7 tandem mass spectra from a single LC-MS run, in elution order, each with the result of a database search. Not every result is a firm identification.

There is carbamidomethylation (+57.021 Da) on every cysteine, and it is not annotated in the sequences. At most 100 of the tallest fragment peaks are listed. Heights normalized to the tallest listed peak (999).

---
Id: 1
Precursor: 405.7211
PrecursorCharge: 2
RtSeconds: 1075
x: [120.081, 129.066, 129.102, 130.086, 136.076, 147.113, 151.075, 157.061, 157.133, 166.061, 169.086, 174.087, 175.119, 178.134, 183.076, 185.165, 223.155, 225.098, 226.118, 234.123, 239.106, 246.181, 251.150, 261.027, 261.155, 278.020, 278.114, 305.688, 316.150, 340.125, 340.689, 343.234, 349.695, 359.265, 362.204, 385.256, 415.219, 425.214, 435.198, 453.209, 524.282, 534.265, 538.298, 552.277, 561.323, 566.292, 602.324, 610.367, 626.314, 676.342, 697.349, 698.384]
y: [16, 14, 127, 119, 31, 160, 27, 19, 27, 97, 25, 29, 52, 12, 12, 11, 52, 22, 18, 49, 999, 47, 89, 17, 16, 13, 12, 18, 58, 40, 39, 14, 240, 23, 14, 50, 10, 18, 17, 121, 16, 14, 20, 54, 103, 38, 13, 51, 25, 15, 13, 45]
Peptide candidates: unknown
Neutral mass: 809.428 Da

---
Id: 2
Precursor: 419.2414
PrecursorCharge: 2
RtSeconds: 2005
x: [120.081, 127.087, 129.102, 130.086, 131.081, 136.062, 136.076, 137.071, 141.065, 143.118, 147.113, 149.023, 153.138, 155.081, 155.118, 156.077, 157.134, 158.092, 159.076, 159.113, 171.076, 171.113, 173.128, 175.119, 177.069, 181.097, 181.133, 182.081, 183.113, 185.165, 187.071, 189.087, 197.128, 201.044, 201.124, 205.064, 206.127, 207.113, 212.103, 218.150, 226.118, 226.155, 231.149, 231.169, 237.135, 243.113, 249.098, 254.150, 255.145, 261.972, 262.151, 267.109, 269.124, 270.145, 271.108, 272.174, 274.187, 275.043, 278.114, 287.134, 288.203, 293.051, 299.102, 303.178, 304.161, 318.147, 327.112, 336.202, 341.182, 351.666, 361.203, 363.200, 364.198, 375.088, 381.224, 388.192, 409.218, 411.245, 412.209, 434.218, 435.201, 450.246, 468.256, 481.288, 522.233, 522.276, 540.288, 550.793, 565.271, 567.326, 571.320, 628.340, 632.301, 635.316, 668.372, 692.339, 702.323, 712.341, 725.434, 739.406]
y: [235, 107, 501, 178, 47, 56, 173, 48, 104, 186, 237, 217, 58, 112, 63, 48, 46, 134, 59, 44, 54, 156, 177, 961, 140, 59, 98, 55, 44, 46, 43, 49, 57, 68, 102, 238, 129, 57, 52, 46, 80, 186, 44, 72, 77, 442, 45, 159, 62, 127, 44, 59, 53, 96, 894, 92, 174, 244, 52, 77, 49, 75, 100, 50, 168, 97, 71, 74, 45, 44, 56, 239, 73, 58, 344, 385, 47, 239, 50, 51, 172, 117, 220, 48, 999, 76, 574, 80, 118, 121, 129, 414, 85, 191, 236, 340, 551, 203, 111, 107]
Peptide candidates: no reliable match
Neutral mass: 836.468 Da
Seems to contain ions of: M[+15.9949]GLSMER (2+, m/z 420.19): y1 175.119, b2 205.064, y2 304.161, b3 318.147, y3 435.201, y4 522.233, y5 635.316, y6 692.339

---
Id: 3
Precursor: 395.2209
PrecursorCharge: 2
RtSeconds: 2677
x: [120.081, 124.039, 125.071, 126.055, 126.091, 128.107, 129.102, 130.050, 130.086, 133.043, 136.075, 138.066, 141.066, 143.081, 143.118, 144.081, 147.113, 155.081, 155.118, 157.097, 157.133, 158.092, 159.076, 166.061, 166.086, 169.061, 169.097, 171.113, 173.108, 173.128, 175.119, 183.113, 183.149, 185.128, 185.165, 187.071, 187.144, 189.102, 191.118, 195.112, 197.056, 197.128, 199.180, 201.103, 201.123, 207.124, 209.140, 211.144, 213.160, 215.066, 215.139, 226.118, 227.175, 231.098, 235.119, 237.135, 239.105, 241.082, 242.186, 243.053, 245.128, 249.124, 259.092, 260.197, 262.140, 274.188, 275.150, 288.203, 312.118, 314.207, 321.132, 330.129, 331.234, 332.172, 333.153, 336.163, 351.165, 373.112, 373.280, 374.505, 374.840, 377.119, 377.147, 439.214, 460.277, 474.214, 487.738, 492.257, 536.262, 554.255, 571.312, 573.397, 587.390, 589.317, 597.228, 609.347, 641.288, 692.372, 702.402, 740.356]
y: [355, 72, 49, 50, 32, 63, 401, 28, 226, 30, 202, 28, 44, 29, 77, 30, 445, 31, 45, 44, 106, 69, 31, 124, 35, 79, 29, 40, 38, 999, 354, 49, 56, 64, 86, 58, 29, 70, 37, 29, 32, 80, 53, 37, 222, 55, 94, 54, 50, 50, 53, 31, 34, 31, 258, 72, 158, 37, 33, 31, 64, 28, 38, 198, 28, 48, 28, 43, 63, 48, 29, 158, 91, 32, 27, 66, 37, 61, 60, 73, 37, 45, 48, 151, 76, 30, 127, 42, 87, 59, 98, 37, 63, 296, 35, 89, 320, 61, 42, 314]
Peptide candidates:
1. SLEEALK (prob. 0.95)
Mass error: -0.9 ppm | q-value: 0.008 | Protein's organism: Homo sapiens | Neutral mass: 788.427 Da | Residues whose order the peaks leave open: none
Annotated peaks:
y1-18 129.102
y1-17 130.086
y1 147.113
a2 173.128
b2-18 183.113
b2 201.123
y2-18 242.186
y2 260.197
EEA-18 internal 312.118
y3-17 314.207
EEA internal 330.129
y3 331.234
y4 460.277
y5-18 571.312
y5 589.317
y6 702.402

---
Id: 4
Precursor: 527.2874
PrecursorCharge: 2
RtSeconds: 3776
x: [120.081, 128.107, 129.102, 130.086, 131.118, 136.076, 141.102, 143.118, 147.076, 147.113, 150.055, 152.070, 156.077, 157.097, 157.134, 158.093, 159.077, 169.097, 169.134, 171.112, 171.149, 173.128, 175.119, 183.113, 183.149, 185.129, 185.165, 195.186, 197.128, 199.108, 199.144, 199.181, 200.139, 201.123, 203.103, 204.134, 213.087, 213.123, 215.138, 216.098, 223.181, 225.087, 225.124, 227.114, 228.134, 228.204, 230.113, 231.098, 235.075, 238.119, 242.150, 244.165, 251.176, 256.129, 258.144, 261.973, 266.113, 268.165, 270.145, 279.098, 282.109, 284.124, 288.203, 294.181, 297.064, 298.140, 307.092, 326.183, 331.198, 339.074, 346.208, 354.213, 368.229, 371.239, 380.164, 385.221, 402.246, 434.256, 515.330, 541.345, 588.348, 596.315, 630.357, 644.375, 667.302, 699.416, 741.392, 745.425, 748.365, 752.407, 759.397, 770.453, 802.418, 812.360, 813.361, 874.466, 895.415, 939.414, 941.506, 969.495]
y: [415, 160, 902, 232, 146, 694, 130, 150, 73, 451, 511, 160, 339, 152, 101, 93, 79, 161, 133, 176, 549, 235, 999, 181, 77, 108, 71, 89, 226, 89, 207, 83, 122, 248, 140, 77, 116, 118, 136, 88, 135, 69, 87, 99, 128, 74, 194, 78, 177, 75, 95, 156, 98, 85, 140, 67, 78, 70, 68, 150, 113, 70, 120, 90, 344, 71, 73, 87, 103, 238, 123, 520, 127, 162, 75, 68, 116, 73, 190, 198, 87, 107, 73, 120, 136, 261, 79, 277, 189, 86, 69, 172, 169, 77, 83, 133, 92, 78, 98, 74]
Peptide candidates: no reliable match
Neutral mass: 1052.560 Da

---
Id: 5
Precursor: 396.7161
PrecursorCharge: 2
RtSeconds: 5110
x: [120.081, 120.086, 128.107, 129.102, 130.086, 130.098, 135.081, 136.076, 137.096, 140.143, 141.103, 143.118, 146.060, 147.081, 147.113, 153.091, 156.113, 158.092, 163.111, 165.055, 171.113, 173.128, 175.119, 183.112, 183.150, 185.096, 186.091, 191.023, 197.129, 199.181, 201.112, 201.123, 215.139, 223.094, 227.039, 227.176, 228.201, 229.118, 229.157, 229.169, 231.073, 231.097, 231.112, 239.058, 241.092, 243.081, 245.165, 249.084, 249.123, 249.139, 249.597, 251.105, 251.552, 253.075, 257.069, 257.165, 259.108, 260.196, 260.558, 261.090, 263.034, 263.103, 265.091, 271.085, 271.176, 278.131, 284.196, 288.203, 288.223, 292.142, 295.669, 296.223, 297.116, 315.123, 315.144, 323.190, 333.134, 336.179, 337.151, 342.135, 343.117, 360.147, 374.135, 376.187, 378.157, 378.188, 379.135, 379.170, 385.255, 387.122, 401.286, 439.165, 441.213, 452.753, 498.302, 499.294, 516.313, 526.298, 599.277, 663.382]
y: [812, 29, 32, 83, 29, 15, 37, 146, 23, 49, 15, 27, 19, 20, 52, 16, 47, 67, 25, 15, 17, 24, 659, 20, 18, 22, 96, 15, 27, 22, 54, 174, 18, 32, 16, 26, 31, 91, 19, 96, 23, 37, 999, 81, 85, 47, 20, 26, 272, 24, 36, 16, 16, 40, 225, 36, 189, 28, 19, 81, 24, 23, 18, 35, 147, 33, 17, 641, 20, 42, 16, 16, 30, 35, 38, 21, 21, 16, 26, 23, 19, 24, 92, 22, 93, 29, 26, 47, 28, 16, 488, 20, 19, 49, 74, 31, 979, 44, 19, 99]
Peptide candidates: unidentified
Neutral mass: 791.418 Da

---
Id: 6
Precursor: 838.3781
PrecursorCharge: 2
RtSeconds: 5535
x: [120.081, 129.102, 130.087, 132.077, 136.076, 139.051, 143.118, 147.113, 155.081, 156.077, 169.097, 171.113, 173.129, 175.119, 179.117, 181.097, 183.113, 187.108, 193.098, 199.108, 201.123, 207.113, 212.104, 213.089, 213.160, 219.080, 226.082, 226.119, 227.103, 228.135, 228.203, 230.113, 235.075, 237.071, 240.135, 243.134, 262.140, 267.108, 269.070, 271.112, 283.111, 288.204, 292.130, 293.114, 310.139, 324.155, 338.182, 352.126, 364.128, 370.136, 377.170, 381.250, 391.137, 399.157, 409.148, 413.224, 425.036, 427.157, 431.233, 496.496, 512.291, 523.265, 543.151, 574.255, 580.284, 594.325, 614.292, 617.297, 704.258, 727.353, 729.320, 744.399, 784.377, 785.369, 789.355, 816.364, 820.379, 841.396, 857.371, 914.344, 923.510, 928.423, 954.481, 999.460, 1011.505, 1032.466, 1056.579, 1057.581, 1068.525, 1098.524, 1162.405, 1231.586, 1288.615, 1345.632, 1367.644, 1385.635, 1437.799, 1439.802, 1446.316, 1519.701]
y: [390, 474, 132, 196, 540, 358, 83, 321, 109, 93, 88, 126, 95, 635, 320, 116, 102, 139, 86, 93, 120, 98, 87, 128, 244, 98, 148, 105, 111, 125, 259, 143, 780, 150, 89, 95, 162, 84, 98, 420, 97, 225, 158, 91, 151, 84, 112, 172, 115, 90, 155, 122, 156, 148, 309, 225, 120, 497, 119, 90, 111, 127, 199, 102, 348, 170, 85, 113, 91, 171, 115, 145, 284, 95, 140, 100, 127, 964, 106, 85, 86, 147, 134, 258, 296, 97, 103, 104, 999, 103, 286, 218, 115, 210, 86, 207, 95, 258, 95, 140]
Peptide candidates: none found
Neutral mass: 1674.742 Da

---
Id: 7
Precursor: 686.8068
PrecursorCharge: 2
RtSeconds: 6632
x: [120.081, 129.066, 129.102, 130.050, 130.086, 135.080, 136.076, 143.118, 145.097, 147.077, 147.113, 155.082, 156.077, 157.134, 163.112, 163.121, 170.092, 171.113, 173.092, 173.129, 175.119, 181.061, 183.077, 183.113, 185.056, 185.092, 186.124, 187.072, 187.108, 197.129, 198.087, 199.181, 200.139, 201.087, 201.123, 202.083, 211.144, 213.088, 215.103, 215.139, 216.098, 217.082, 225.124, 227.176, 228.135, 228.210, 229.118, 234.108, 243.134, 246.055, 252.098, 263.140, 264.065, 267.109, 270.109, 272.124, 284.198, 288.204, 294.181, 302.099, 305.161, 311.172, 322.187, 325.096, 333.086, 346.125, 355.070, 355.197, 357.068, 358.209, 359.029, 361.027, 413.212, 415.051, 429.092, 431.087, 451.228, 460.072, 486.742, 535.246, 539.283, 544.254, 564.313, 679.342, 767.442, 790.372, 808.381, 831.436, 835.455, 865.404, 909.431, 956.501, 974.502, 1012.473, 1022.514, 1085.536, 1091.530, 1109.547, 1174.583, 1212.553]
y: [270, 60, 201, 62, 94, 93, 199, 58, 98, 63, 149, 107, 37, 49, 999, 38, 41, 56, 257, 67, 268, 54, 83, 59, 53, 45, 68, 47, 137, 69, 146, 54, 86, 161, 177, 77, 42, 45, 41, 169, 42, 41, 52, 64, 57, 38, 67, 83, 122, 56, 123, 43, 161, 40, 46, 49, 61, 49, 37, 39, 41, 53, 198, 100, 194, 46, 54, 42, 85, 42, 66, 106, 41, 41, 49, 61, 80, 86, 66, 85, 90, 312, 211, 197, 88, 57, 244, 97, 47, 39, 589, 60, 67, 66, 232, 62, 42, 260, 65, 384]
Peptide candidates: unassigned
Neutral mass: 1371.599 Da

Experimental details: The biological material was derived from Homo sapiens. Conditions of this sample: strain: MOLM-14; material: cells; genotype: NRAS G12C; extract: multiplexed kinase inhibitor bead enrichment. The protease used was trypsin. Note that the data were acquired on Q Exactive HF with HCD fragmentation.